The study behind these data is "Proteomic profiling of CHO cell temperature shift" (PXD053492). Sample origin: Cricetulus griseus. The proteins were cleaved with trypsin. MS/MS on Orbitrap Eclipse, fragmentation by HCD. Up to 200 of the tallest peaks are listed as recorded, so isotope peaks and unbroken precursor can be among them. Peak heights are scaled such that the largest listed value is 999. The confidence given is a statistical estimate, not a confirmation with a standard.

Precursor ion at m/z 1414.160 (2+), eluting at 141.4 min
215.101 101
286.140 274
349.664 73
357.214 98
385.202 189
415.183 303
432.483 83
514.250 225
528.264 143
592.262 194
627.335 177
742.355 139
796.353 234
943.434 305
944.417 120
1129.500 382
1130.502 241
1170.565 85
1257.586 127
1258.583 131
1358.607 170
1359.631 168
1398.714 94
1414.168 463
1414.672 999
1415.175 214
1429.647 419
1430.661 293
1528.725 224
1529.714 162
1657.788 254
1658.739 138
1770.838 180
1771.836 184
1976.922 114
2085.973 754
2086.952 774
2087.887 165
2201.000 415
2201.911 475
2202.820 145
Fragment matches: 592.262: y5, 796.353: y7, 943.434: y8, 1129.500: y9, 1257.586: y10, 1358.607: y11, 1429.647: y12, 1528.725: y13, 1657.788: y14, 1770.838: y15, 2085.973: y18, 2201.000: y19, 215.101: b2, 286.140: b3, 385.202: b4, 514.250: b5, 627.335: b6, 742.355: b7, 1170.565: b11, 357.214: a4, 1414.168: p 2+, 415.183: int DAVE, 1130.502: y9 13C, 1258.583: y10 13C, 1414.672: p 2+ 13C, 1415.175: p 2+ 13C2, 1430.661: y12 13C, 1771.836: y15 13C
Matches:
* VDAVEIDPSMLEVATQWFGFSQSDR, 0.99
PTMs: none
Elemental formula: C125H187N31O42S
Matched intensity: 75%
Bonds covered: 16 of 24
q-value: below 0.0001
Protein match: eEF1A lysine and N-terminal methyltransferase (Mettl13, G3GZJ7)
Location: 521-545
Species: Cricetulus griseus
Order not fixed by the main ion series: V1-D2, P8-M10, G19-F20, S21-R25